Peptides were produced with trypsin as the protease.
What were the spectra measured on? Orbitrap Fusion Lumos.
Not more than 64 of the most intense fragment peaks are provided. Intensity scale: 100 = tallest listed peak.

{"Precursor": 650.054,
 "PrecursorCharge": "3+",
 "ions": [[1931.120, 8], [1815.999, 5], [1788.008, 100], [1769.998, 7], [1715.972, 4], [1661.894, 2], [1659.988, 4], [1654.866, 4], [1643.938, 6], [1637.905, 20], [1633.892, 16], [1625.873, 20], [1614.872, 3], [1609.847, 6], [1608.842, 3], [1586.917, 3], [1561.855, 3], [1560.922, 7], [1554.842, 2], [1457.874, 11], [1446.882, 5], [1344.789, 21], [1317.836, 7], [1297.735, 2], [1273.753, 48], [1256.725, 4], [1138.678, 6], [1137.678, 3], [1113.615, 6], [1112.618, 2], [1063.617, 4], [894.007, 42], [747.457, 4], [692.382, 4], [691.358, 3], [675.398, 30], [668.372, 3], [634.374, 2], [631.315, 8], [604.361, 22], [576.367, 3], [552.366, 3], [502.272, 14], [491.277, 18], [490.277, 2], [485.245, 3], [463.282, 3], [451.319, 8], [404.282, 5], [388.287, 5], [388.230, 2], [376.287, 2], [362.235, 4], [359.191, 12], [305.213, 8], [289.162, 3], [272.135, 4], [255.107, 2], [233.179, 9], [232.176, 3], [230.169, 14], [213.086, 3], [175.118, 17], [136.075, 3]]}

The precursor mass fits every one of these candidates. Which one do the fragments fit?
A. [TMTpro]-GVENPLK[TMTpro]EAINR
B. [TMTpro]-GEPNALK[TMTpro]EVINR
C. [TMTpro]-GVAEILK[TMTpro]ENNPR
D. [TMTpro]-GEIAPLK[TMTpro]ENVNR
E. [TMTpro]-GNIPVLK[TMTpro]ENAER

Answer D: [TMTpro]-GEIAPLK[TMTpro]ENVNR.

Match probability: 99%
Labelled peaks: y1 (175.118), y2 (289.162), y3 (388.230), y4 (502.272), y5 (631.315), y6 (1063.617), y8 (1273.753), y9 (1344.789), y10 (1457.874), y11 (1586.917), b1 (362.235), b2 (491.277), b3 (604.361), b4 (675.398), b7 (1317.836), b8 (1446.882), b9 (1560.922), b10 (1659.988), y2-NH3 (272.135), y4-NH3 (485.245), y8-NH3 (1256.725), a2 (463.282), a3 (576.367), whole tag (305.213)